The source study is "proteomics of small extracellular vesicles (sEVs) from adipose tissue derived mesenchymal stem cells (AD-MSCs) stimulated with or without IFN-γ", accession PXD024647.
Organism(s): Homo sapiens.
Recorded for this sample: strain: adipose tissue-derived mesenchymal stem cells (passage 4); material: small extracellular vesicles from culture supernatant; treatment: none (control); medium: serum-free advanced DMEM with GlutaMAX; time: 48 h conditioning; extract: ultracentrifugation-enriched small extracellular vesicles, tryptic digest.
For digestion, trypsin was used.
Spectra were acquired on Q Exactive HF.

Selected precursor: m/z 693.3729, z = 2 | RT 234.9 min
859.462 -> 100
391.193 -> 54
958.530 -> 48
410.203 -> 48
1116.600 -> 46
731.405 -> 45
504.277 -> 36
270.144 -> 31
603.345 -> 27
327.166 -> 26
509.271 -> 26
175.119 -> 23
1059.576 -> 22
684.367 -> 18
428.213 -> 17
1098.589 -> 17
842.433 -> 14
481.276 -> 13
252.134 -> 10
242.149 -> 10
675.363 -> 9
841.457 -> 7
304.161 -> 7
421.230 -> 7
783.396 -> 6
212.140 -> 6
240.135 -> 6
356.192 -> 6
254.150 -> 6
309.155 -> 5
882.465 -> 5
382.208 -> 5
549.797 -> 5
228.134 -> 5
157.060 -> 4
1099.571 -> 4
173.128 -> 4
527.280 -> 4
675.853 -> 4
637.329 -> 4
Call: [Formyl]-QLGTVQQVISER [high, 90%]
PTMs: formylation on the N-terminus | Formula: C58H100N18O21 | Precursor mass error: +0.1 ppm | Backbone bonds with an ion: 11 of 11 | Source protein: Collagen alpha-3(VI) chain (COL6A3, P12111) | Protein positions: 1193-1204 | Taxon: Homo sapiens | Observed mass: 1384.731 Da
Interpreted peaks:
- b1, 157.060
- y1, 175.119
- int VQ, 228.134
- a2, 242.149
- b2-H2O, 252.134
- b2, 270.144
- y2, 304.161
- b3-H2O, 309.155
- b3, 327.166
- int VQQ, 356.192
- y3, 391.193
- b4-H2O, 410.203
- y7-H2O 2+, 421.230
- b4, 428.213
- y4, 504.277
- b5-H2O, 509.271
- b5, 527.280
- y10-H2O 2+, 549.797
- y5, 603.345
- b6-H2O, 637.329
- precursor-H2O 2+, 684.367
- y6, 731.405
- b7, 783.396
- y7-H2O, 841.457
- y7-NH3, 842.433
- y7, 859.462
- b8, 882.465
- y8, 958.530
- y9, 1059.576
- y10-H2O, 1098.589
- y10-NH3, 1099.571
- y10, 1116.600